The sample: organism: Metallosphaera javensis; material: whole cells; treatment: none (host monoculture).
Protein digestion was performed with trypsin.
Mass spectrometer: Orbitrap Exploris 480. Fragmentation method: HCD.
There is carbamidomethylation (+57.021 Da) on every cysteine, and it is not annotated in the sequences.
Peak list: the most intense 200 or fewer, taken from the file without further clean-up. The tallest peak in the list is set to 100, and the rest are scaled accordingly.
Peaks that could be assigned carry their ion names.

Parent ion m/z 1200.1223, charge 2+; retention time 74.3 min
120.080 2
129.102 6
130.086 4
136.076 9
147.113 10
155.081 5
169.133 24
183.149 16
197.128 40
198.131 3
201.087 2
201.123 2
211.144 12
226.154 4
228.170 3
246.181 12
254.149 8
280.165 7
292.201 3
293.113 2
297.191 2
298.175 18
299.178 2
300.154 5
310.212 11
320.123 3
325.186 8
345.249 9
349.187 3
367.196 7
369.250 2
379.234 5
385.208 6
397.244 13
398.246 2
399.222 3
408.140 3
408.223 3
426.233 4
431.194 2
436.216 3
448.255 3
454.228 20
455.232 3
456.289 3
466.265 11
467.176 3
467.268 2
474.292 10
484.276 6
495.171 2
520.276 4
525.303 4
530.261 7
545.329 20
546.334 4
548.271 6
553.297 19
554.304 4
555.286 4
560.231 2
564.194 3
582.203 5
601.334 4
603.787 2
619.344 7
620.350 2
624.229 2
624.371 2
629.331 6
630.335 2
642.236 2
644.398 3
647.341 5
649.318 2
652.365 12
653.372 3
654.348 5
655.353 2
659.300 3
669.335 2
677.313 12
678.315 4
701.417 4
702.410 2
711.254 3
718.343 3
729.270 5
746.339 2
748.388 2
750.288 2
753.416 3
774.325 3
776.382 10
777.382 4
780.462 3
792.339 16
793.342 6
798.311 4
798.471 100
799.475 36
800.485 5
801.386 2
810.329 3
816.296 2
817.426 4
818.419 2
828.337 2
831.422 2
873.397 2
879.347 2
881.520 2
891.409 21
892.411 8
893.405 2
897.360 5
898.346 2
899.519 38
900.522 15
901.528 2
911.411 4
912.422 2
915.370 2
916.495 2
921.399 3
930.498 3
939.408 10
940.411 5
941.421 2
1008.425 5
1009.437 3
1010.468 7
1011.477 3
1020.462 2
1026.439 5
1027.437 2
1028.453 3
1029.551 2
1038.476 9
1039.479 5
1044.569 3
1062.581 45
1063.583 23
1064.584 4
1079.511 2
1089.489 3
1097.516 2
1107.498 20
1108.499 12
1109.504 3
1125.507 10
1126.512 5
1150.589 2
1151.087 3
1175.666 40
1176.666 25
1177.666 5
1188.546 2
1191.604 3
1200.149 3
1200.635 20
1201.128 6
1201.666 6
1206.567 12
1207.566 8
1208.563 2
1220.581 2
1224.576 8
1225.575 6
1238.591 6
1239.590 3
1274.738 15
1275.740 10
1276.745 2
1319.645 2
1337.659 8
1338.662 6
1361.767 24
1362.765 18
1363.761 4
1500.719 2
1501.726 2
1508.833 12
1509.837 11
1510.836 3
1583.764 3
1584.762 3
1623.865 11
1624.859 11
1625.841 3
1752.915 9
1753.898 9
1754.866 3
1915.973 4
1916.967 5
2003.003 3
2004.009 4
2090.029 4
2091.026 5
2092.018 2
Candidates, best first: no peptide assigned
Measured neutral mass: 2398.230 Da